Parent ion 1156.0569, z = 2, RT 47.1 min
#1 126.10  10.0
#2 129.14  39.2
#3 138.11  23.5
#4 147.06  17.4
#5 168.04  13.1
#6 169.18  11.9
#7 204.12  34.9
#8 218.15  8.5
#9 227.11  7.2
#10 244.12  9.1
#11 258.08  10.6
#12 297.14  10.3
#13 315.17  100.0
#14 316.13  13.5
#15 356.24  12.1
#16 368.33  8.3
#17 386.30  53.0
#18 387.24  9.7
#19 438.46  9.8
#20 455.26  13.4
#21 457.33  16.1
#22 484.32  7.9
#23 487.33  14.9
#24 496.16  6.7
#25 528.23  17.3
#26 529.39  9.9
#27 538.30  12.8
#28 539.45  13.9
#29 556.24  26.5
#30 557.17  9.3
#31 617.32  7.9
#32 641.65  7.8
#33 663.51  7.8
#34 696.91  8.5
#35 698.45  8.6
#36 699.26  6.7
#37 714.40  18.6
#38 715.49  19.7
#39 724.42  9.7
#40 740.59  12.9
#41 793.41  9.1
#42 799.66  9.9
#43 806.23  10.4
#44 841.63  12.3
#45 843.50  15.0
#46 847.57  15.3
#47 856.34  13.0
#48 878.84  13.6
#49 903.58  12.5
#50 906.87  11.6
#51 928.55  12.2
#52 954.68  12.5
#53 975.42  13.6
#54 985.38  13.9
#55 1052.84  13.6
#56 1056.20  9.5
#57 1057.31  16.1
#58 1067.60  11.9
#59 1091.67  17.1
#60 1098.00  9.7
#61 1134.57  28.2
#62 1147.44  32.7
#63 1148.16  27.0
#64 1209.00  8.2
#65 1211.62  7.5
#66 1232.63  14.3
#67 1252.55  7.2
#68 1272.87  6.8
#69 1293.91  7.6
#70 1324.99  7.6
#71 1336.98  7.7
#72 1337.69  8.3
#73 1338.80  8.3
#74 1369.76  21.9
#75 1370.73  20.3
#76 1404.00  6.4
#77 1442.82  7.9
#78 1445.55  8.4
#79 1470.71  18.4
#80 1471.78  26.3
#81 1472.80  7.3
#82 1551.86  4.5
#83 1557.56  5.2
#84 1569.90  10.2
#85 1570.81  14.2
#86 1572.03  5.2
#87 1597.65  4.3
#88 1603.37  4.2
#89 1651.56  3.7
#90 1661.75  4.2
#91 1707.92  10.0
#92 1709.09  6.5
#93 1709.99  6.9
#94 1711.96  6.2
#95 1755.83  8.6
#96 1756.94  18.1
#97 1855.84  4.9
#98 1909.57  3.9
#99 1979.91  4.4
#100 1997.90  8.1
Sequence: TPSGNVWVTHEEMENLTAPAK
Estimated confidence: 99%
Chemical formula: C100H155N27O34S
Monoisotopic mass: 2310.0950 Da
From protein: Liprin-alpha-2 (Ppfia2, Q8BSS9)
Protein positions: 975-995
Protein's organism: Mus musculus
Measured neutral mass: 2310.099 Da
Order not fixed by the main ion series: T1-P2, S3-N5
Fragment ions: 147.06: y1, 218.15: y2, 315.17: y3, 386.30: y4, 487.33: y5, 843.50: y8, 1232.63: y11, 1369.76: y12, 1470.71: y13, 1569.90: y14, 1755.83: y15, 1057.31: y19^2+, 457.33: b5, 556.24: b6, 841.63: b8, 1337.69: b12, 1597.65: b14, 799.66: b14^2+, 1711.96: b15, 129.14: y1-H2O, 297.14: y3-H2O, 368.33: y4-H2O, 1551.86: y14-H2O, 538.30: b6-H2O, 539.45: b6-NH3, 724.42: b7-H2O, 1979.91: b18-NH3, 258.08: a3, 528.23: a6, 714.40: y7 or a7, 1147.44: p-H2O^2+, 387.24: y4 isotope, 557.17: b6 isotope, 1338.80: b12 isotope, 1370.73: y12 isotope

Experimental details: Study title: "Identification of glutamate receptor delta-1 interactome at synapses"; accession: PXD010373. Material from Mus musculus was analysed. Experimental condition: strain: Swiss; material: brain synaptic membrane fraction; time: postnatal day 15; extract: immunoprecipitation, on-bead tryptic digest. Peptides were generated by digestion with trypsin. Instrument used: Orbitrap Fusion Lumos. Fragmentation used: HCD. Fragment masses are of low resolution, good to about 0.5 m/z.